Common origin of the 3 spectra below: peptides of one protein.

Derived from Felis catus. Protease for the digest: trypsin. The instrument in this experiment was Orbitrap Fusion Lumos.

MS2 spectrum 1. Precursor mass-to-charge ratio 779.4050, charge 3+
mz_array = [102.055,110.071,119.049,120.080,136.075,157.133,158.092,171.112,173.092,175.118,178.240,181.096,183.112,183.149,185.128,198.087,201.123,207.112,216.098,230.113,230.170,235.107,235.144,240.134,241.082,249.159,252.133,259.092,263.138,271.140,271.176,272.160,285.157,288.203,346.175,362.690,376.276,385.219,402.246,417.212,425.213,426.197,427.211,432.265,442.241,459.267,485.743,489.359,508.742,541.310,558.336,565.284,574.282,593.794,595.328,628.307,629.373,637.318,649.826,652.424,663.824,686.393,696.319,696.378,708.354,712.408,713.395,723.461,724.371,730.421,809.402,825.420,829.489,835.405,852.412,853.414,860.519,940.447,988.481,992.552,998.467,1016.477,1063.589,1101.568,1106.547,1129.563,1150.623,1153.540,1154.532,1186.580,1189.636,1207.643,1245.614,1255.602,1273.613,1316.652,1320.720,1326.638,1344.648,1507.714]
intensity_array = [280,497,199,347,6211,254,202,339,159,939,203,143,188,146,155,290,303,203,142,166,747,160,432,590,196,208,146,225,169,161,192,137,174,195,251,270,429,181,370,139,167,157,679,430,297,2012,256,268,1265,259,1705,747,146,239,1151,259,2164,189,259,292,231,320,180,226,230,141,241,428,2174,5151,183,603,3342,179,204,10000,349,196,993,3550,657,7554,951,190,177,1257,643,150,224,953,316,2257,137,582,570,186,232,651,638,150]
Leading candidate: (tmt)-TTYEEYLGSAYVTAVGNLR
How sure: 0.99
Other possibilities: none
Peaks accounted for: 102.055 -> imm. E | 136.075 -> imm. Y | 158.092 -> y(1)-17 | 171.112 -> LG internal | 173.092 -> TA internal | 175.118 -> y(1) | 183.112 -> VT-18 internal | 198.087 -> GSA-18 internal | 201.123 -> VT internal | 207.112 -> AY-28 internal | 216.098 -> GSA internal | 230.170 -> whole tag | 235.107 -> AY internal | 235.144 -> YV-28 internal | 241.082 -> EE-18 internal | 259.092 -> EE internal | 263.138 -> YV internal | 271.140 -> VGN internal | 271.176 -> y(2)-17 | 272.160 -> VTA internal | 285.157 -> GNL internal | 288.203 -> y(2) | 385.219 -> y(3)-17 | 402.246 -> y(3) | 432.265 -> b(2) | 442.241 -> y(4)-17 | 459.267 -> y(4) | 541.310 -> y(5)-17 | 558.336 -> y(5) | 595.328 -> b(3) | 629.373 -> y(6) | 696.378 -> a(4) | 712.408 -> y(7)-18 | 713.395 -> y(7)-17 | 724.371 -> b(4) | 730.421 -> y(7) | 825.420 -> a(5) | 829.489 -> y(8) | 835.405 -> b(5)-18 | 853.414 -> b(5) | 988.481 -> a(6) | 992.552 -> y(9) | 998.467 -> b(6)-18 | 1016.477 -> b(6) | 1063.589 -> y(10) | 1101.568 -> a(7) | 1129.563 -> b(7) | 1150.623 -> y(11) | 1186.580 -> b(8) | 1189.636 -> y(12)-18 | 1207.643 -> y(12) | 1245.614 -> a(9) | 1255.602 -> b(9)-18 | 1273.613 -> b(9) | 1316.652 -> a(10) | 1320.720 -> y(13) | 1326.638 -> b(10)-18 | 1344.648 -> b(10) | 1507.714 -> b(11)

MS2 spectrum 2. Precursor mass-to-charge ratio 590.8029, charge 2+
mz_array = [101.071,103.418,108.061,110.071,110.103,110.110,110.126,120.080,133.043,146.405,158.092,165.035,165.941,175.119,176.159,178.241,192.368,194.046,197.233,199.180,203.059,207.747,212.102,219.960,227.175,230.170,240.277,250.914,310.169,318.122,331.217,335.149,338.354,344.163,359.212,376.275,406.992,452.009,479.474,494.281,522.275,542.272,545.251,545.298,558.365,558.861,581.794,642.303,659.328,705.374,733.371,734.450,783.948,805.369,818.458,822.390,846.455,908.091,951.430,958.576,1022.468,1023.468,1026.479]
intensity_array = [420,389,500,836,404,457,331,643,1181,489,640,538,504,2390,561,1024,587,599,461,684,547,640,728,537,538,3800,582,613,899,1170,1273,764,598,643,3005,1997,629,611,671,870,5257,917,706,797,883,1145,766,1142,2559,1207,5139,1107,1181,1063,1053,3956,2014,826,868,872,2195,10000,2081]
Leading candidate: (tmt)-EYPNLC(cam)R
How sure: 0.95
Other possibilities: none
Peaks accounted for: 133.043 -> imm. C(cam) | 158.092 -> y(1)-17 | 175.119 -> y(1) | 230.170 -> whole tag | 318.122 -> y(2)-17 | 331.217 -> a(1) | 335.149 -> y(2) | 359.212 -> b(1) | 494.281 -> a(2) | 522.275 -> b(2) | 545.251 -> y(4)-17 | 581.794 -> parent-18(2+) | 642.303 -> y(5)-17 | 659.328 -> y(5) | 705.374 -> a(4) | 733.371 -> b(4) | 805.369 -> y(6)-17 | 818.458 -> a(5) | 822.390 -> y(6) | 846.455 -> b(5)

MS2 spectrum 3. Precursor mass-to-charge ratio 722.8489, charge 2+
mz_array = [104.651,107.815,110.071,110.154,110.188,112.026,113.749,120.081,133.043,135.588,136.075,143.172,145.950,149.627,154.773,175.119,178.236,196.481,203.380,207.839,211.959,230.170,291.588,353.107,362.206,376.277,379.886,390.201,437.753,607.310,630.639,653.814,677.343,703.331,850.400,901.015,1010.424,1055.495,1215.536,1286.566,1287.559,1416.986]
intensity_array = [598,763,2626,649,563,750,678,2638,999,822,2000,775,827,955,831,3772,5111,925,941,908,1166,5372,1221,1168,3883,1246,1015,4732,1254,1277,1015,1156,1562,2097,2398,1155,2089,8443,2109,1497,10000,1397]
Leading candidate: (tmt)-C(cam)PSEFC(cam)LFR
How sure: 0.98
Other possibilities: none
Peaks accounted for: 120.081 -> imm. F | 133.043 -> imm. C(cam) | 175.119 -> y(1) | 230.170 -> whole tag | 362.206 -> a(1) | 390.201 -> b(1) | 703.331 -> b(4) | 850.400 -> b(5) | 1010.424 -> b(6) | 1055.495 -> y(8)

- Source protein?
  Lactotransferrin (LTF, A0ABI7ZHK1).

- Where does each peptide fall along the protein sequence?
  EYPNLCR (184-190), CPSEFCLFR (644-652), TTYEEYLGSAYVTAVGNLR (674-692).

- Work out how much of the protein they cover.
  35 of the 723 residues, or 5%.